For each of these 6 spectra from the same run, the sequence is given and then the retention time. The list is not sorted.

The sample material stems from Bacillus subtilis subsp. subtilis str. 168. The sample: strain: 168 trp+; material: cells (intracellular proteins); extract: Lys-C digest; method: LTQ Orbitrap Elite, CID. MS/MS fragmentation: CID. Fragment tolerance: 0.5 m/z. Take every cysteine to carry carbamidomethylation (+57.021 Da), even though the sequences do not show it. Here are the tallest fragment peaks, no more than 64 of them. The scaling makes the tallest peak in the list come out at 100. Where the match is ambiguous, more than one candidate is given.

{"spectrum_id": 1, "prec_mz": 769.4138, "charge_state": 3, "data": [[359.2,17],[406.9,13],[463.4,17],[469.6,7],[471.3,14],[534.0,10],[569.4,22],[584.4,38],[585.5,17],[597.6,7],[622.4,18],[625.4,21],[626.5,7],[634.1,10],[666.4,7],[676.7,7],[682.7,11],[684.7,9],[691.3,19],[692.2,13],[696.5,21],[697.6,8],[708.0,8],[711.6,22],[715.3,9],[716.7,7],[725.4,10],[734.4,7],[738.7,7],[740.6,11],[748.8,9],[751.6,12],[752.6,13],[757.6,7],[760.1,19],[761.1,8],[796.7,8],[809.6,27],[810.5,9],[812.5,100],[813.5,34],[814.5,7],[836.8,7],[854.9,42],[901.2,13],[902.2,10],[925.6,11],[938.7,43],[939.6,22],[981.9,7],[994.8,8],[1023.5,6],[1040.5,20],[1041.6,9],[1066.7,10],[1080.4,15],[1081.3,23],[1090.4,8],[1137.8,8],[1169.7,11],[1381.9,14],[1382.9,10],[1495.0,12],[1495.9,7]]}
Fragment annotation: 359.2 [y3], 584.4 [y5], 715.3 [y6], 812.5 [y7], 406.9 [y7²⁺], 925.6 [y8], 463.4 [y8²⁺], 1169.7 [y10], 625.4 [b5], 696.5 [b6], 809.6 [b7], 938.7 [b8], 1066.7 [b9], 534.0 [b9²⁺], 1137.8 [b10], 569.4 [b10²⁺], 634.1 [b11²⁺], 1381.9 [b12], 691.3 [b12²⁺], 1495.0 [b13], 796.7 [b14²⁺], 740.6 [y13-H2O²⁺], 682.7 [b18³⁺ or b12-H2O²⁺], 1040.5 [y9 or y18²⁺], 626.5 [b5 isotope], 810.5 [b7 isotope], 813.5 [y7 isotope], 939.6 [b8 isotope], 1382.9 [b12 isotope], 1495.9 [b13 isotope]
Top hit: NLRLQALEQAEDLPMPKPDK [99%]
RT: 39.7 min

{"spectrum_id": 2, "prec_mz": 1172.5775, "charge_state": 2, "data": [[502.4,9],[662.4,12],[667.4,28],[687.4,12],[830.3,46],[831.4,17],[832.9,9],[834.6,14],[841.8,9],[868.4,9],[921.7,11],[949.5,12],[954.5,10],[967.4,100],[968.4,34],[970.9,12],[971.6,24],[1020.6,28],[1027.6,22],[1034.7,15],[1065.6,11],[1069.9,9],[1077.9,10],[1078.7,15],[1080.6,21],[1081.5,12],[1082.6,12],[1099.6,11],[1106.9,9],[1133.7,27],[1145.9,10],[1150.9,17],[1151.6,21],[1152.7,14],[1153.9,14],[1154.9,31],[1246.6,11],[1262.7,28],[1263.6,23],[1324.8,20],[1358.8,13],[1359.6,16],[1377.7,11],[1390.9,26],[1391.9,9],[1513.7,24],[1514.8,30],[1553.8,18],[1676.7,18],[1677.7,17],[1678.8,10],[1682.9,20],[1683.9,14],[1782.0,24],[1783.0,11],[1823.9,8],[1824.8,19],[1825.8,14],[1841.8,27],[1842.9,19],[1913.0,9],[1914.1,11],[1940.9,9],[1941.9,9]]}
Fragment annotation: 662.4 [y6], 954.5 [y8], 1082.6 [y9], 1324.8 [y11], 687.4 [b7], 834.6 [b8], 1020.6 [b10], 1133.7 [b11], 1262.7 [b12], 1390.9 [b13], 1553.8 [b14], 1682.9 [b15], 1782.0 [b16], 1913.0 [b17], 1065.6 [y9-NH3], 1263.6 [b12 isotope], 1391.9 [b13 isotope], 1683.9 [b15 isotope], 1783.0 [b16 isotope], 1914.1 [b17 isotope]
Top hit: TGITRSAFGELEQYEVMVDAK [99%]
RT: 45.7 min

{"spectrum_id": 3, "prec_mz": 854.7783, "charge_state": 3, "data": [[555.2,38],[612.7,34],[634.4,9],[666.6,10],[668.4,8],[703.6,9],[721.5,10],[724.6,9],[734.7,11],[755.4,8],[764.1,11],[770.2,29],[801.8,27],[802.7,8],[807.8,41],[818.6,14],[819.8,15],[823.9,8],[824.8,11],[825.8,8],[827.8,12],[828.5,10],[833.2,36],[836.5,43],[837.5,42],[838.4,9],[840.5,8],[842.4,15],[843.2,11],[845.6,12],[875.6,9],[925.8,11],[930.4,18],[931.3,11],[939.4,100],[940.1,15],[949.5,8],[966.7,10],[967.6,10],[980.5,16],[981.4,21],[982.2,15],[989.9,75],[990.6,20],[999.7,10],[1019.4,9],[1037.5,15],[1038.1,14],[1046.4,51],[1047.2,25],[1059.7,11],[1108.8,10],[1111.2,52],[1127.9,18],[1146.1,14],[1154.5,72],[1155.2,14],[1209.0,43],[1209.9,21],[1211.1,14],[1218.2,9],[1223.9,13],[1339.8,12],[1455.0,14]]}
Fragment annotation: 666.6 [y5], 966.7 [y8], 1108.8 [y10], 833.2 [y15²⁺], 939.4 [y17²⁺], 989.9 [y18²⁺], 1046.4 [y19²⁺], 1154.5 [y21²⁺], 807.8 [y22³⁺], 1339.8 [b13], 842.4 [b17²⁺], 1209.0 [b23²⁺], 668.4 [b7-H2O], 612.7 [b12²⁺ or y11²⁺], 1037.5 [y9 or b10-NH3]
Top hit: AALSELTPDRLGDDAASNVRSLYK [99%]
RT: 42.5 min

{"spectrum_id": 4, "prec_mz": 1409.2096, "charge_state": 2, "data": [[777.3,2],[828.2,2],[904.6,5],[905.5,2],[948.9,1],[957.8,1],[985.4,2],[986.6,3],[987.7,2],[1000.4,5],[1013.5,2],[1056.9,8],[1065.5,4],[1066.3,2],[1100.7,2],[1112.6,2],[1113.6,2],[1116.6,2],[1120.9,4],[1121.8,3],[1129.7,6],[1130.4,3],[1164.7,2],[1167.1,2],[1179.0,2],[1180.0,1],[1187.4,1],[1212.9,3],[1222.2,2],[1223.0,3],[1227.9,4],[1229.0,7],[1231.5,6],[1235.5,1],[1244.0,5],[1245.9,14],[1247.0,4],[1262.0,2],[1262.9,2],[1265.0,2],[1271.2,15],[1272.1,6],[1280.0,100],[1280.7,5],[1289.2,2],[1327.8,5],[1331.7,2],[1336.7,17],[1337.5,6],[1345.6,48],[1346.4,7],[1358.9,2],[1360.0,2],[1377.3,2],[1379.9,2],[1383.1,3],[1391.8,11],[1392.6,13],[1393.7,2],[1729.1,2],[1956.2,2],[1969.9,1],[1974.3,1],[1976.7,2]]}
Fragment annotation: 1245.9 [y10], 1129.7 [y19²⁺], 904.6 [b8], 1056.9 [b18²⁺], 1280.0 [b22²⁺], 986.6 [b9-NH3], 905.5 [b8 isotope], 987.7 [b9-NH3 isotope], 1247.0 [y10 isotope]
Top hit: [Gln->pyro-Glu]-QYGVESQEVLNQVDRLNRMISDLK [99%]
RT: 61.0 min

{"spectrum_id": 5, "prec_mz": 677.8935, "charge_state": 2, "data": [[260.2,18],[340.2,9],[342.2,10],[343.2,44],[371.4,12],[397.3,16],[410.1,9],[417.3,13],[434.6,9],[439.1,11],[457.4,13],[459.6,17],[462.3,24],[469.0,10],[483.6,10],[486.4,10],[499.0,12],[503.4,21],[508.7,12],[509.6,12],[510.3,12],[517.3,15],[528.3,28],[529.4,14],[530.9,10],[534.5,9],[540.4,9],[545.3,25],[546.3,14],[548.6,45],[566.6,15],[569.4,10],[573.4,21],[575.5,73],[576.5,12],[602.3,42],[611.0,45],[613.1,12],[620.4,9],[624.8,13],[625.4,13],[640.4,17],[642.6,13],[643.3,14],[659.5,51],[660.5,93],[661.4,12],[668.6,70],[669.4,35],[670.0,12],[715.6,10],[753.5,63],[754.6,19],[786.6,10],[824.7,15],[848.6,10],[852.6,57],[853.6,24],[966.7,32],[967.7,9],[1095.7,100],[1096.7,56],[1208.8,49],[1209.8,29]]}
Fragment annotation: 260.2 [y2], 503.4 [y4], 602.3 [y5], 715.6 [y6], 786.6 [y7], 342.2 [b3], 569.4 [b5], 640.4 [b6], 753.5 [b7], 852.6 [b8], 966.7 [b9], 1095.7 [b10], 548.6 [b10²⁺], 1208.8 [b11], 371.4 [y3-H2O], 668.6 [p-H2O²⁺], 754.6 [b7 isotope], 853.6 [b8 isotope], 967.7 [b9 isotope], 1096.7 [b10 isotope], 1209.8 [b11 isotope]
Top hit: GQRVQAIVNELK [99%]
RT: 22.8 min

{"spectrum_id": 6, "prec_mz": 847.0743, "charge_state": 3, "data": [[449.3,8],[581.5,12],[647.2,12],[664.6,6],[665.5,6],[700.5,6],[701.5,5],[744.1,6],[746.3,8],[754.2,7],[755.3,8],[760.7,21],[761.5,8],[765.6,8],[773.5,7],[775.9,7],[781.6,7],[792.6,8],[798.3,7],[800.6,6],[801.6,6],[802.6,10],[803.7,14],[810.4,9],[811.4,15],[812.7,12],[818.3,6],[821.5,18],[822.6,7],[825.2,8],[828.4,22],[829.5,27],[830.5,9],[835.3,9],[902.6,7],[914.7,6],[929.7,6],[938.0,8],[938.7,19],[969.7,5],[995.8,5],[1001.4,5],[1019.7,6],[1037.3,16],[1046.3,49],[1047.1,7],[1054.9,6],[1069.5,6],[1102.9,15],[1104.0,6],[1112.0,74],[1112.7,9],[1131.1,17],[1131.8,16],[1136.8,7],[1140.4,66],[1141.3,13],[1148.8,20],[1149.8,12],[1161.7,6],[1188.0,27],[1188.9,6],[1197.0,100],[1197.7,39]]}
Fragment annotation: 449.3 [y4], 821.5 [y7], 1019.7 [y9], 1148.8 [y10], 810.4 [b6], 1046.3 [b17²⁺], 1112.0 [b18²⁺], 1140.4 [b19²⁺], 1197.0 [b20²⁺], 902.6 [y8-H2O], 1037.3 [b17-H2O²⁺], 1102.9 [b18-H2O²⁺], 1188.0 [b20-H2O²⁺], 647.2 [b5 or b10²⁺], 822.6 [y7 isotope], 1149.8 [y10 isotope]
Top hit: ELCDEYVNRIVEVVRSEMGLE [99%]
RT: 71.9 min